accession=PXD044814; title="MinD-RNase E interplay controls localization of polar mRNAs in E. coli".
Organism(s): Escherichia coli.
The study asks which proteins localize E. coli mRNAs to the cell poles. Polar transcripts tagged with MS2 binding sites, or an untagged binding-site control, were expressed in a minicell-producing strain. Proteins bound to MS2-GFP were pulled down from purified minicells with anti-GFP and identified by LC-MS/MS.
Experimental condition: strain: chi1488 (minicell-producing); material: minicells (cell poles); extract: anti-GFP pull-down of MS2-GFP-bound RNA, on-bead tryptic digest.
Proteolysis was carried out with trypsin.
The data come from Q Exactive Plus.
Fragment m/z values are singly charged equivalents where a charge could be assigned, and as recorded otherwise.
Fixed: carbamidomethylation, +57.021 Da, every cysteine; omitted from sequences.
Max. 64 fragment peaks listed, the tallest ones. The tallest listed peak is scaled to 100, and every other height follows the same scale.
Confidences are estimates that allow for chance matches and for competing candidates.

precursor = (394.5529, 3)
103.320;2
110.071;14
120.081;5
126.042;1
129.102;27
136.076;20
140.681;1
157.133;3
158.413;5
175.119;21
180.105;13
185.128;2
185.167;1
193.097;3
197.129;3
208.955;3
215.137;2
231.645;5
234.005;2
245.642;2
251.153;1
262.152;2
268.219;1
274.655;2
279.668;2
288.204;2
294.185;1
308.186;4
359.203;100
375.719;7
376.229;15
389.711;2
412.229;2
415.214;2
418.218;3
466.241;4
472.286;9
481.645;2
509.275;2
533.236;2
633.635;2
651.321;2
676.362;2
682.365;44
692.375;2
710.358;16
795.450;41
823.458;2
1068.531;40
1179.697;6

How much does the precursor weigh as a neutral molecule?
1180.637 Da, found by subtracting 1.00728 from the m/z and multiplying the difference by 3.

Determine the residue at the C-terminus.
Arginine [R].

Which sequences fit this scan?
- (pyro)-QKLHGYLPSR | secure

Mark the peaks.
imm. H = 110.071 | imm. Y = 136.076 | y1 = 175.119 | y3++ = 180.105 | b4++ = 245.642 | y2 = 262.152 | y3 = 359.203 | b7++ = 412.229 | y7++ = 415.214 | y4 = 472.286 | a6 = 682.365 | y6 = 692.375 | b6 = 710.358 | a7 = 795.450 | b7 = 823.458